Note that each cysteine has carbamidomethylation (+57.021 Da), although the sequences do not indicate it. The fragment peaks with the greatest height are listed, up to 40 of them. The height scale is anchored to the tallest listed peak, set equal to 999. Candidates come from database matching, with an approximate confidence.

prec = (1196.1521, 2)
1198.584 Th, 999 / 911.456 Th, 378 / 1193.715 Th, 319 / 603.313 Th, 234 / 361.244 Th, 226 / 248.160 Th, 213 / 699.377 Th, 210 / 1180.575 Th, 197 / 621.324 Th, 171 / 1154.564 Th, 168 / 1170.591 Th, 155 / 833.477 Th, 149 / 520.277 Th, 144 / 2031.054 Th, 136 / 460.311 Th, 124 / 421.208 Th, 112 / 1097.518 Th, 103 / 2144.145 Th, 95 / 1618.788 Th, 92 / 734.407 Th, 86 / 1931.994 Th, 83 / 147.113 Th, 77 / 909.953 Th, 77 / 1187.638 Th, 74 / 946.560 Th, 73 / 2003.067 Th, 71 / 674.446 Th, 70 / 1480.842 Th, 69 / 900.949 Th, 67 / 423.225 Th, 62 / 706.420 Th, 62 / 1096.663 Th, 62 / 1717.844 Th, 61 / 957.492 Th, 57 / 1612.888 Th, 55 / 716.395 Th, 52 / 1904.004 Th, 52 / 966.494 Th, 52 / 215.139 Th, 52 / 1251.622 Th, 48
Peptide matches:
1. VREVSQPDWTPPPEVTLVLTK [99%]
Modifications: none | Calculated mass: 2390.2846 Da | Error: +2.1 ppm | Share of listed intensity explained: 81% | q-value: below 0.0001 | Protein match: Protein disulfide-isomerase A4 (PDIA4, P13667) | Species: Homo sapiens | Order taken from the database: V1-Q6, P7-D8, W9-T10, P12-E14
Explained peaks:
1198.584 Th, 999 b10 / 911.456 Th, 378 b8 / 1193.715 Th, 319 y11 / 603.313 Th, 234 ? / 361.244 Th, 226 y3 / 248.160 Th, 213 y2 / 699.377 Th, 210 b6 / 1180.575 Th, 197 b10-H2O / 621.324 Th, 171 PPPEVT internal / 1154.564 Th, 168 ? / 1170.591 Th, 155 a10 / 833.477 Th, 149 ? / 520.277 Th, 144 PPPEV internal / 2031.054 Th, 136 b18 / 460.311 Th, 124 y4 / 421.208 Th, 112 PPPE internal / 1097.518 Th, 103 ? / 2144.145 Th, 95 b19 / 1618.788 Th, 92 b14 / 734.407 Th, 86 ? / 1931.994 Th, 83 b17 / 147.113 Th, 77 y1 / 909.953 Th, 77 b16++ / 1187.638 Th, 74 p-NH3++ / 946.560 Th, 73 ? / 2003.067 Th, 71 a18 / 674.446 Th, 70 y6 / 1480.842 Th, 69 y13 / 900.949 Th, 67 b16-H2O++ / 423.225 Th, 62 PPEV internal / 706.420 Th, 62 ? / 1096.663 Th, 62 y10 / 1717.844 Th, 61 b15 / 957.492 Th, 57 b17-H2O++ / 1612.888 Th, 55 ? / 716.395 Th, 52 ? / 1904.004 Th, 52 ? / 966.494 Th, 52 b17++ / 215.139 Th, 52 TL internal / 1251.622 Th, 48 ?

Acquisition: Sampled organism(s): Homo sapiens. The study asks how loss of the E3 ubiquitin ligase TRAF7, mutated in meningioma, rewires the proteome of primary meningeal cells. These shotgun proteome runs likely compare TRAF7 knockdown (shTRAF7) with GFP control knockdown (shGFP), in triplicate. The digestion used trypsin. Acquisition instrument: Q Exactive HF.